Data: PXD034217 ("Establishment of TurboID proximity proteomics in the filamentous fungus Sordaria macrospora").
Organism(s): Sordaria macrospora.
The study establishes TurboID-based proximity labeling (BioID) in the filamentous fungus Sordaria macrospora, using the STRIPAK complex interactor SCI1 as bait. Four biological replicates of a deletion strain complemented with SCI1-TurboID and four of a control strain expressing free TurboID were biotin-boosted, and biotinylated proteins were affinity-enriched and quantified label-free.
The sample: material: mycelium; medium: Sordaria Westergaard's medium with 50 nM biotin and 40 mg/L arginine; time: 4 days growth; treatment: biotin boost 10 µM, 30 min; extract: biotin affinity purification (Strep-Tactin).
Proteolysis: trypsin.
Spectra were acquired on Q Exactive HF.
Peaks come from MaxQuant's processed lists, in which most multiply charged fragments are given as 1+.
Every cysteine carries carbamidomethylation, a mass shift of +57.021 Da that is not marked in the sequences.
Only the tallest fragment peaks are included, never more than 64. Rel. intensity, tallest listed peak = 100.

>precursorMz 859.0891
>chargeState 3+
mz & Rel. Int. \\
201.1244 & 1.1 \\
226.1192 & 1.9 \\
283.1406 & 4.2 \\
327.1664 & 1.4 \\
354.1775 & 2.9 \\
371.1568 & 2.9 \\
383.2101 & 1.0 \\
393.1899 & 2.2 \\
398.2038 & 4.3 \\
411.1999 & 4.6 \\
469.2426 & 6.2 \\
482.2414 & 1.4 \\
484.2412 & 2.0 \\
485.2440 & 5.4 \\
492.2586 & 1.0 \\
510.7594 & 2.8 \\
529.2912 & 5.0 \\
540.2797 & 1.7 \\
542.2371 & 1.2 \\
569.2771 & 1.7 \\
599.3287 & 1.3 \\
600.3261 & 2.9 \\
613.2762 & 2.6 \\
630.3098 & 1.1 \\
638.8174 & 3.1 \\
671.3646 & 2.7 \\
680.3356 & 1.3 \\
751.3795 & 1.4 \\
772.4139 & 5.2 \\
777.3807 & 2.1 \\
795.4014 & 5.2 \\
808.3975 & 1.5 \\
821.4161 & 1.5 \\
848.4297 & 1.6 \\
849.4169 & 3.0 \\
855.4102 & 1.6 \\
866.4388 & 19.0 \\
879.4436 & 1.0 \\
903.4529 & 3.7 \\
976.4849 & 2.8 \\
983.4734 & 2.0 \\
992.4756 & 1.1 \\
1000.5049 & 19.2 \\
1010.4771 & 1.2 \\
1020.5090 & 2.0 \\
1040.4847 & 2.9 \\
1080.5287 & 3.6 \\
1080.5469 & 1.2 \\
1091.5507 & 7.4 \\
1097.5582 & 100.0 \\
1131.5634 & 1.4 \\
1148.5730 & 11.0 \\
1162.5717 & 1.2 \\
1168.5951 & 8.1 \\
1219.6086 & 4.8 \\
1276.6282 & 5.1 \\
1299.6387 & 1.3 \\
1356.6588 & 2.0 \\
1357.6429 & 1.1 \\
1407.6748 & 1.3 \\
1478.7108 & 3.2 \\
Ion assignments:
y10+: 1097.56
y9+: 1000.50
b9+: 866.44
b13+: 1148.57
y11+: 1168.60
b12+: 1091.55
b5+: 469.24
y7+: 772.41
b8+: 795.40
b15+: 1276.63
y4+: 529.29
b14+: 1219.61
int(PGAGAG): 411.20
b4+: 398.20
int(PGAG): 283.14
y8+: 903.45
y10-NH3+: 1080.53
b17+: 1478.71
b9-NH3+: 849.42
int(QAPG): 354.18
y5+: 600.33
y6+: 671.36
b11+: 1020.51
y13+: 1356.66
y9-NH3+: 983.47
int(APG): 226.12
y10-H2O++: 540.28
int(PPMTAA): 569.28
b9-H2O+: 848.43
y18++: 855.41
int(PTQ): 327.17
y12+: 1299.64
b16+: 1407.67
ID: APTQAPTQAPGAGAGMAPPMTAAPWAR
Estimated probability: 0.98
Modified residues: none
Molecular formula: C112H175N33O33S2
Theoretical neutral mass: 2574.2471 Da
Explained intensity: 83%
Bond coverage: 17 of 26
Taxon: Sordaria macrospora
Precursor neutral mass: 2574.245 Da
Stretches of unproven order: A1-Q4, P6-Q8, P10-G11, P24-R27